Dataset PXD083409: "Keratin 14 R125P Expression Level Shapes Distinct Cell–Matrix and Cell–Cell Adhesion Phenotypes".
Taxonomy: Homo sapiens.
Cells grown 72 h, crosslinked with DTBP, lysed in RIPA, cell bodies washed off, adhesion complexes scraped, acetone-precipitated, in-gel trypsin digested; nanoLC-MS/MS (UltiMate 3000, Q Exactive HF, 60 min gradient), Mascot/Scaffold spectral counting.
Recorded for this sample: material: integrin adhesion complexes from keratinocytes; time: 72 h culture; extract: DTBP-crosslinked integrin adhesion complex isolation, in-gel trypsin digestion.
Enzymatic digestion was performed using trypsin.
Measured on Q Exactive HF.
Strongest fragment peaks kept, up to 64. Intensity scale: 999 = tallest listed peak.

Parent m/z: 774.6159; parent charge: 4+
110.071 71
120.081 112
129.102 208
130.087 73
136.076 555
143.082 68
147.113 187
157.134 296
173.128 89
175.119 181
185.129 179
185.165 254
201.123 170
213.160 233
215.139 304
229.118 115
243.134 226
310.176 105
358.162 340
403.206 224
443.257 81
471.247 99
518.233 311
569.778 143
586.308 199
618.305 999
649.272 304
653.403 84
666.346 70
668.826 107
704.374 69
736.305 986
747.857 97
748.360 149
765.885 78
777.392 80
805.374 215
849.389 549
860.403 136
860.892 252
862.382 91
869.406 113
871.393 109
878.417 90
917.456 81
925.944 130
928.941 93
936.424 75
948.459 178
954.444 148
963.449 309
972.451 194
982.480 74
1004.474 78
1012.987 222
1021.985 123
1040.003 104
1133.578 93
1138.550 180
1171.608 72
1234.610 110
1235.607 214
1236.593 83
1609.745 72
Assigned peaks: 110.07 is immonium H, 136.08 is immonium Y, 157.13 is a2, 173.13 is int(LS-CO), 175.12 is y1, 185.13 is b2, 185.17 is int(VL-CO), 201.12 is int(LS), 213.16 is int(VL), 215.14 is int(EL-CO), 243.13 is int(EL), 403.21 is y3, 518.23 is y4, 618.31 is y11^2, 649.27 is y5, 736.31 is y6, 849.39 is y7, 878.42 is y23^3, 948.46 is y8, 972.45 is b17-H2O^2, 1235.61 is y11
Leading candidate: ALYDAELSQMQTH[Carbamidomethyl]ISDTSVVLSMDNNR [very low]
Precursor neutral mass: 3094.434 Da